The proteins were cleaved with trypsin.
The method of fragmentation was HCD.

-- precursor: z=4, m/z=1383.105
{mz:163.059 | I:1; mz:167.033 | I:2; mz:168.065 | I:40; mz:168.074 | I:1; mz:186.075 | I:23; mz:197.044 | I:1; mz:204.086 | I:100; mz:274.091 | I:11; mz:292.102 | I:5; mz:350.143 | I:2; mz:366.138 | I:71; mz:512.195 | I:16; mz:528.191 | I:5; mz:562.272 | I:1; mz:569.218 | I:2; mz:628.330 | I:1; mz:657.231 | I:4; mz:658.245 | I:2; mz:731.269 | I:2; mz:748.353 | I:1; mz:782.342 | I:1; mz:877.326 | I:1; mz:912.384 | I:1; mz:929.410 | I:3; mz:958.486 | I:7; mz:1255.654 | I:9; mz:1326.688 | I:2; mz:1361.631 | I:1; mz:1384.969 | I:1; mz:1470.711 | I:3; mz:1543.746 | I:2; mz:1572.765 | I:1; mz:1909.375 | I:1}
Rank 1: NPNNDQVFPNGTLAPSIPIWGGSWR carrying about 2791 Da of N-glycan of unsettled composition, taking the precursor as the M+1 isotope peak
Certainty: 90%
Matched peaks:
* 562.272 = y5
* 748.353 = y6
* 958.486 = y8
* 1255.654 = y11
* 628.330 = y11++
* 1326.688 = y12
* 782.342 = b7
* 929.410 = b8
* 912.384 = b8-NH3
* 168.065 = oxonium HexNAc-2H2O
* 186.075 = oxonium HexNAc-H2O
* 204.086 = oxonium HexNAc
* 366.138 = oxonium HexHexNAc
* 512.195 = oxonium HexHexNAcFuc
* 528.191 = oxonium Hex2HexNAc
* 1470.711 = Y1++
* 1543.746 = Y1+Fuc++